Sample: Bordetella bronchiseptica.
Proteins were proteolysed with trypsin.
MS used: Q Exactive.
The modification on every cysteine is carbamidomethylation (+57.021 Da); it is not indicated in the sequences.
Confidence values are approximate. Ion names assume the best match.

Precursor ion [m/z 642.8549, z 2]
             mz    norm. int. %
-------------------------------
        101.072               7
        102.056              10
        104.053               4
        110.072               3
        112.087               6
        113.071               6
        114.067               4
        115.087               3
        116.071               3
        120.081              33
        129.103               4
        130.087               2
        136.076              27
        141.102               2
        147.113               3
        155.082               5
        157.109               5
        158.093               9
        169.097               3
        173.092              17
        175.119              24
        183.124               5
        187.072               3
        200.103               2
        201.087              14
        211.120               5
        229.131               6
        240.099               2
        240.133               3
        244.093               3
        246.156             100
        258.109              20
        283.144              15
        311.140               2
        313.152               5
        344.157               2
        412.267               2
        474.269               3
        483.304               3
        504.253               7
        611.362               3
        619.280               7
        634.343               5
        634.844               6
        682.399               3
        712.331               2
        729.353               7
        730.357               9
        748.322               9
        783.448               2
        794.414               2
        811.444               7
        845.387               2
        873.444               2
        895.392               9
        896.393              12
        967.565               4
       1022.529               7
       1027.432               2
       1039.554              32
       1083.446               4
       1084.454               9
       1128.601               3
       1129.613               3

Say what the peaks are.
101.072: Imm-Q; 102.056: Imm-E; 112.087: Imm-R-17; 157.109: y1-18; 158.093: y1-17; 175.119: y1; 187.072: internal DA; 200.103: internal AQ; 211.120: b2-17; 229.131: y2-17; 246.156: y2; 344.157: y3-17; 412.267: b4; 474.269: y4; 483.304: b5; 611.362: b6; 634.343: precursor-17^2+; 634.844: precursor-17^2+ isotope; 682.399: b7; 783.448: a8; 794.414: b8-17; 811.444: b8; 873.444: y8; 1022.529: b10-17; 1039.554: b10; 1128.601: y11; 1129.613: y11 isotope

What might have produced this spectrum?
RAALAQAELDAR
Confidence: 99%
Lower-ranked matches: n/a
Probably co-isolated: AEGMFEDNNTR, charge 2, m/z 642.27; its peaks: 201.087: b2; 258.109: b3; 504.253: y4; 619.280: y5; 748.322: y6; 895.392: y7